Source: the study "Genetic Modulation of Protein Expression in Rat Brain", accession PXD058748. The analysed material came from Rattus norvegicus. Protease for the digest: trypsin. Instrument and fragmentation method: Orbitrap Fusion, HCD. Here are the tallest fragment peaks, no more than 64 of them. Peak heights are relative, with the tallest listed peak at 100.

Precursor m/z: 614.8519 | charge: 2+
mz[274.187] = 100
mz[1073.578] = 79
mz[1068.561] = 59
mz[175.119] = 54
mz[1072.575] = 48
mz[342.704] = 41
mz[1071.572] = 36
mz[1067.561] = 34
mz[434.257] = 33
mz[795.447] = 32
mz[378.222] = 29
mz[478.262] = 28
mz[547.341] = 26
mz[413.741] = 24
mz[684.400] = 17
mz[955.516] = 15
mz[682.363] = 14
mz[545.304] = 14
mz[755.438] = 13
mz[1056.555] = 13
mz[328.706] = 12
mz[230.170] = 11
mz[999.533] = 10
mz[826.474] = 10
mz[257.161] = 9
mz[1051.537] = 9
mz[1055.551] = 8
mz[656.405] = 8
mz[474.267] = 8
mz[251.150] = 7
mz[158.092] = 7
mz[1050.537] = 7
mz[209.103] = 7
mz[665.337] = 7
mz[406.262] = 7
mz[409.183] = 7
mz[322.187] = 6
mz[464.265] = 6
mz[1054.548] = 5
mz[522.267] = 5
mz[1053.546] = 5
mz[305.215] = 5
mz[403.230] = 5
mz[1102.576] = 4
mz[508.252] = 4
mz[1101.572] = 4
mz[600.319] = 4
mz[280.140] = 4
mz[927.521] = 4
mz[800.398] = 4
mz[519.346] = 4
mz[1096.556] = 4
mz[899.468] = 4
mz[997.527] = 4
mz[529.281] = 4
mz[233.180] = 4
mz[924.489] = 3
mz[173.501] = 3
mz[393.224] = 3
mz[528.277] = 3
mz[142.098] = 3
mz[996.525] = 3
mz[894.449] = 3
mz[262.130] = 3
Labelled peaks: {"175.12": "y1 +R", "274.19": "y2 +V", "403.23": "y3 +E", "474.27": "y4 +A", "545.30": "y5 +A", "682.36": "y6 +H", "795.45": "y7 +L", "434.26": "b1 +(tmtpro)-E", "547.34": "b2 +L", "684.40": "b3 +H", "755.44": "b4 +A", "378.22": "b4++", "826.47": "b5 +A", "413.74": "b5++", "955.52": "b6 +E", "478.26": "b6++", "158.09": "y1-NH3", "257.16": "y2-NH3", "528.28": "y5-NH3", "665.34": "y6-NH3", "406.26": "a1", "519.35": "a2", "656.41": "a3", "927.52": "a6", "209.10": "HA internal", "251.15": "LH internal", "280.14": "HAA internal", "322.19": "LHA internal", "393.22": "LHAA internal", "409.18": "HAAE internal", "305.22": "tag ion"}
Best candidate: (tmtpro)-ELHAAEVR
Estimated probability: 0.99
Intensity explained: 53% | Bond coverage: 7 of 7 | Taxon: Rattus norvegicus | Measured neutral mass: 1227.689 Da